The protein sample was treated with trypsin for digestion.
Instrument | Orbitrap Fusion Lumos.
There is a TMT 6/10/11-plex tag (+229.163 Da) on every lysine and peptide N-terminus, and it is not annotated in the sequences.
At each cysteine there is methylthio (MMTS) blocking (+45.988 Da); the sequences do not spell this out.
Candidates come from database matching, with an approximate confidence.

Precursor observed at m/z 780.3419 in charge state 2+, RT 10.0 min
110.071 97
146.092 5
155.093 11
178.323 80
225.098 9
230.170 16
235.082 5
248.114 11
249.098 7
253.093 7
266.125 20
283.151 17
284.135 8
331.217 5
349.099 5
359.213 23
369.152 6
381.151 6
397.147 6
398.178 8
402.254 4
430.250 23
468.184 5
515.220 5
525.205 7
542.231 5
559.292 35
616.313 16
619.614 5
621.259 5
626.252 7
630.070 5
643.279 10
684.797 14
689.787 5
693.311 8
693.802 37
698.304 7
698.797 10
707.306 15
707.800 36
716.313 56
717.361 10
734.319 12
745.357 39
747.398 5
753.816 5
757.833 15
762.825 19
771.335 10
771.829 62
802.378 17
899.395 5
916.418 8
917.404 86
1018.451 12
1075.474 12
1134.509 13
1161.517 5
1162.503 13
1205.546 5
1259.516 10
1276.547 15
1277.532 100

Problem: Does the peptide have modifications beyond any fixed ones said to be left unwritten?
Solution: No.

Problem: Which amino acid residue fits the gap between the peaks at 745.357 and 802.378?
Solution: Gap of 57.021 observed, consistent with residue mass 57.021 for glycine (G).

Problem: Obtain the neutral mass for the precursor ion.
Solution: 1558.669 Da, obtained as 2 × (m/z − 1.00728).

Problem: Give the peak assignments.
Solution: y2 (284.135) | b1 (359.213) | b2 (430.250) | b3 (559.292) | b4 (616.313) | b5 (745.357) | b6 (802.378) | b7 (916.418) | b10 (1161.517) | b11 (1276.547) | b12²⁺ (707.306) | y2-H2O (266.125) | y3-H2O (381.151) | y4-H2O (468.184) | y5-H2O (525.205) | y6-H2O (626.252) | b7-NH3 (899.395) | b11-NH3 (1259.516) | b12-H2O²⁺ (698.304) | b12-NH3²⁺ (698.797) | a1 (331.217) | a2 (402.254) | a5 (717.361) | p-H2O²⁺ (771.335) | p-NH3²⁺ (771.829) | internal GSDH (397.147) | imm. H (110.071) | whole tag (230.170)

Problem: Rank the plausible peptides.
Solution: EAEGEGNTGSDHQ, probability 99%

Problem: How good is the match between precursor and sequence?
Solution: With a calculated m/z of 780.3422, the error comes to -0.4 ppm.

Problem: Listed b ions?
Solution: b1, b2, b3, b4, b5, b6, b7, b10, b11 and b12.

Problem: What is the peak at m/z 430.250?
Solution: The signal at m/z 430.250 corresponds to b2, namely the first 2 residues (EA), charge 1+.

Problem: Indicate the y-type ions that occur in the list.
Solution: y2.